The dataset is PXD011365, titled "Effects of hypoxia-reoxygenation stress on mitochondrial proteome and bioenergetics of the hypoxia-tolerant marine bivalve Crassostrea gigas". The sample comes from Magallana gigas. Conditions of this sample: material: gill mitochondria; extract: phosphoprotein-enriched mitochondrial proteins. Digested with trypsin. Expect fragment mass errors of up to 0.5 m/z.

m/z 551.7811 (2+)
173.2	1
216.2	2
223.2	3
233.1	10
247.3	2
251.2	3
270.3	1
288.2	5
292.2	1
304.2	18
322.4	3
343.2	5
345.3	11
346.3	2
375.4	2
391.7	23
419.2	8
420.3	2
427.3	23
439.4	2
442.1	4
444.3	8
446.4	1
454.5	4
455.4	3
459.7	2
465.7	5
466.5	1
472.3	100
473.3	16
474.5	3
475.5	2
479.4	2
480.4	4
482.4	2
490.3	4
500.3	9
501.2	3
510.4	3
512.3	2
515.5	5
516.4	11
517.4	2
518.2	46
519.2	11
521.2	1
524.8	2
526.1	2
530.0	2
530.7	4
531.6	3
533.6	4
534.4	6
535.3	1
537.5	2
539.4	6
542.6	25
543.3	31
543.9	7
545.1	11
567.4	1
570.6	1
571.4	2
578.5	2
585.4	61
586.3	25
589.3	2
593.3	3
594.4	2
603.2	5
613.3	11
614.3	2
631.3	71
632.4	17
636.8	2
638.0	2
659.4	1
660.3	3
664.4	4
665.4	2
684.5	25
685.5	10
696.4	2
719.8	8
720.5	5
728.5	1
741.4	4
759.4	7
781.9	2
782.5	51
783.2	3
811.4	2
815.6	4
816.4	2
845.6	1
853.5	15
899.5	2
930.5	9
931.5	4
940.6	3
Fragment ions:
y5 472.3
y6 +I 585.4
y7 +V 684.5
y8 +M 815.6
y9 +D 930.5
y10^2 +T 516.4
b3 +ATD 288.2
b4 +M 419.2
b5 +V 518.2
b6 +I 631.3
b9 +PGN 899.5
b5-H2O 500.3
b6-H2O 613.3
a5 490.3
parent-H2O^2 543.3
b4 isotope 420.3
y5 isotope 473.3
b5-H2O isotope 501.2
b5 isotope 519.2
y6 isotope 586.3
b6-H2O isotope 614.3
b6 isotope 632.4
y7 isotope 685.5
y8 isotope 816.4
y9 isotope 931.5
Assignment: ATDMVIPGNGK
P(correct): 0.99
Other possibilities: -
Mods: none | Precursor mass error: -1.1 ppm | Intensity explained: 56% | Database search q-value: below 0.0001 | Observed mass: 1101.548 Da | Order not shown by the fragments: P7-N9, G10-K11